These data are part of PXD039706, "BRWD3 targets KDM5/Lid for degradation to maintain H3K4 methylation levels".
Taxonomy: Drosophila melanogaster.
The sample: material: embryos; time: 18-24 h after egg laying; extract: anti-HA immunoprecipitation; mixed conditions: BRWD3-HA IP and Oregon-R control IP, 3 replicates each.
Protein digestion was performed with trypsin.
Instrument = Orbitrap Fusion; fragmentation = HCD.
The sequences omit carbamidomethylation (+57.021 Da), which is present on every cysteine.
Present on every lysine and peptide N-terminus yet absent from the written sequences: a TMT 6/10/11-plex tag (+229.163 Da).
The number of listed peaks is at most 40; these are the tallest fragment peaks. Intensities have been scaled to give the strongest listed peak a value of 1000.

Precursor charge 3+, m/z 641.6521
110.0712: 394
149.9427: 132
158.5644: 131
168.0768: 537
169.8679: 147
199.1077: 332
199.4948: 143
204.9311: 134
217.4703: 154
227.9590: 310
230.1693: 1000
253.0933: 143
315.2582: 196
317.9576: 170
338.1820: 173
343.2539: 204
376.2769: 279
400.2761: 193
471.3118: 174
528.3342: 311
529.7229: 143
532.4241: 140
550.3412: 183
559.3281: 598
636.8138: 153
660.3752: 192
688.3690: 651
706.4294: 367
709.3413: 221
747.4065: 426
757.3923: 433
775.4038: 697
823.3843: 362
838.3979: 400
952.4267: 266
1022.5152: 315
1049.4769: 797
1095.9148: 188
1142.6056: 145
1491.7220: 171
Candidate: LSEESVPENSHYFR
Probability correct: 99%
Modifications: only the fixed ones | Calculated monoisotopic mass: 1921.9373 Da | Precursor error: -1.5 ppm | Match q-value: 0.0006 | Residues the ladder does not order: S2-E3, S10-R14
Fragment assignments: {"cleaved tag": 230.17, "y_8": 1049.48, "b_5": 775.40, "b_4": 688.37, "b_3": 559.33, "b_5-H2O": 757.39, "a_5": 747.41, "immonium H": 110.07, "y_6": 823.38, "y_7": 952.43, "y_5": 709.34, "b_1": 343.25, "a_1": 315.26, "a_4": 660.38}